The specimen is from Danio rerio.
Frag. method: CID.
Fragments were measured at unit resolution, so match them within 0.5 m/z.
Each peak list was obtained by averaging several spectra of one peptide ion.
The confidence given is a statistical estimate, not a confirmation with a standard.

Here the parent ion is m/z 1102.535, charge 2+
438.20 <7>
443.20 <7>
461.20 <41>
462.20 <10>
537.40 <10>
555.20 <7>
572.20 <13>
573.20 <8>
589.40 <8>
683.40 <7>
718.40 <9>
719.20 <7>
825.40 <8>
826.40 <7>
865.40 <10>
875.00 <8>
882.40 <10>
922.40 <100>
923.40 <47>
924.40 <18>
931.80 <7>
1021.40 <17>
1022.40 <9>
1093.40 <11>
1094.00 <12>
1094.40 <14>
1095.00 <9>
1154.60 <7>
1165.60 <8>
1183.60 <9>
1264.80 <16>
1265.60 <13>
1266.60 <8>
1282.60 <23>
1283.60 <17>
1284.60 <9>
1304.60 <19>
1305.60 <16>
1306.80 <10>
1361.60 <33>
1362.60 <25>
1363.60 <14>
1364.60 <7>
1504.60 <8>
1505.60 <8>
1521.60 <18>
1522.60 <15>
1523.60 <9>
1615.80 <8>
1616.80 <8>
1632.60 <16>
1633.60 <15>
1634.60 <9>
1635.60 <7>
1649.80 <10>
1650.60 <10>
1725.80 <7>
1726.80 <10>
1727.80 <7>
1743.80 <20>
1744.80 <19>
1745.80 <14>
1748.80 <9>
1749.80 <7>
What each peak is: {"y4": 461.20, "y5": 589.40, "y6": 718.40, "y7": 865.40, "y8": 922.40, "y9": 1021.40, "y11": 1304.60, "y12": 1361.60, "y13": 1521.60, "y14": 1649.80, "y15": 1748.80, "y15^2": 875.00, "b6": 555.20, "b7": 683.40, "b11": 1183.60, "b12": 1282.60, "b15": 1615.80, "b16": 1743.80, "y4-H2O": 443.20, "y5-NH3": 572.20, "y13-NH3": 1504.60, "y14-NH3": 1632.60, "b5-H2O": 438.20, "b6-H2O": 537.40, "b8-H2O": 825.40, "b9-H2O": 882.40, "b11-H2O": 1165.60, "b16-H2O": 1725.80, "b16-NH3": 1726.80, "precursor-H2O^2": 1093.40, "y4 iso1": 462.20, "y8 iso1": 923.40, "y9 iso1": 1022.40, "b12 iso1": 1283.60, "y11 iso1": 1305.60, "y12 iso1": 1362.60, "y13-NH3 iso1": 1505.60, "y13 iso1": 1522.60, "b15 iso1": 1616.80, "y14-NH3 iso1": 1633.60, "b16-NH3 iso1": 1727.80, "b16 iso1": 1744.80, "y15 iso1": 1749.80}
Call: VGSVLVQC(+57.02)GPWVGFEQPGC(+57.02)K
Reliability: very high, 99%
Close rivals: none close
Elemental formula: C98H150N26O28S2
Explained intensity: 76%
Cleavages seen: 11 of 19
Residues whose order the peaks leave open: V1-L5, P10-W11, P17-K20